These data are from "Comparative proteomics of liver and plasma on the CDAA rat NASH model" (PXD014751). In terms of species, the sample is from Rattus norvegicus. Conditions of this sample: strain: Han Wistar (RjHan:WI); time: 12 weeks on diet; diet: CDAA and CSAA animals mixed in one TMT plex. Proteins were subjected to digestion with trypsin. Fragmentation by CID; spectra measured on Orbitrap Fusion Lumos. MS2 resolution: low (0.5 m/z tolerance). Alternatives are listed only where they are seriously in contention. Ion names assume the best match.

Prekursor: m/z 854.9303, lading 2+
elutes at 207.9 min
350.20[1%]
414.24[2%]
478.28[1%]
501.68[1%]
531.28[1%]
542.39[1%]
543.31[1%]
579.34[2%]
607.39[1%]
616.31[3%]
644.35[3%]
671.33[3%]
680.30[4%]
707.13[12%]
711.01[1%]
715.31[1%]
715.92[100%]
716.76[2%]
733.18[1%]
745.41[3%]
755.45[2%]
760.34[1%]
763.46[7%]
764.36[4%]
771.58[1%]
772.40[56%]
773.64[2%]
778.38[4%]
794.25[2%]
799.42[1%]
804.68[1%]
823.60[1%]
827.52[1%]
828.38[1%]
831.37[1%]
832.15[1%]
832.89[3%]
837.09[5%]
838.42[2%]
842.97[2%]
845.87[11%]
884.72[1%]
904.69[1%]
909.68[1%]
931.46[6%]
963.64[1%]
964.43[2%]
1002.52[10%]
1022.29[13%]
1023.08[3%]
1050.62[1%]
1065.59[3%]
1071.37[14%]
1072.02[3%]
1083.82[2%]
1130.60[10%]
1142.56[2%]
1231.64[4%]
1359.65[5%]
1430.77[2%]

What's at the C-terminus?
It is phenylalanine (F).

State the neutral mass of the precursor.
Neutral mass = 2 × (m/z − 1.00728) = 1707.846 Da.

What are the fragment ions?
{"y3": 350.20, "y4": 478.28, "y5": 579.34, "y7": 778.38, "y10": 1065.59, "b4": 644.35, "b5": 745.41, "b7": 931.46, "b8": 1002.52, "b9": 1130.60, "b10": 1231.64, "b11": 1359.65, "b12": 1430.77, "a4": 616.31, "p-18^2+": 845.87}

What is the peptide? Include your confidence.
[TMT6plex]-DADLTDAAQTQALF
Confidence: 99%

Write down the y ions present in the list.
y3, y4, y5, y7 and y10.

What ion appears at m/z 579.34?
m/z 579.34 is y5: the last 5 residues (TQALF), charge 1+.

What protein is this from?
GDP-L-fucose synthase (Gfus, G3V762), residues 45 to 58 (other genes whose proteins hold it: 1).

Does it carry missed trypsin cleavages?
No site was missed.